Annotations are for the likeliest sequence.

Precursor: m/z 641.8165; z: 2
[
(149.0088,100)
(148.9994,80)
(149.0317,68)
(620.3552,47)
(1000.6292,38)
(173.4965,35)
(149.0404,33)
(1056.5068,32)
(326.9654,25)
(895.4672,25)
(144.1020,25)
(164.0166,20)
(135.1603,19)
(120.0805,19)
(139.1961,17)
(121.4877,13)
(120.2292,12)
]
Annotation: immonium F 120.0805; y(5) 620.3552; y(7) 895.4672; y(8) 1056.5068
Best candidate: [+42.0106]-AIC[+58.0055]QFFLQGR [fairly high]
Chemical formula: C58H87N15O16S; Calculated monoisotopic mass: 1281.6176 Da; Error: +0.7 ppm; Backbone bonds with an ion: 3 of 9; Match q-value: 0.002; Protein match: Nucleoporin NUP42 (NUP42, O15504); Species: Homo sapiens; Observed mass: 1281.618 Da; Residues the ladder does not order: A1-I2, Q4-F5, F6-R10

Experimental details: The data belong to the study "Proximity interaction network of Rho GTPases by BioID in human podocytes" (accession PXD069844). The sample was sourced from Homo sapiens. Recorded for this sample: material: immortalized podocytes, streptavidin pulldown; treatment: BioID bait Rac1; genotype: wild type. Peptides were generated by digestion with trypsin. Spectra were acquired on Orbitrap Fusion.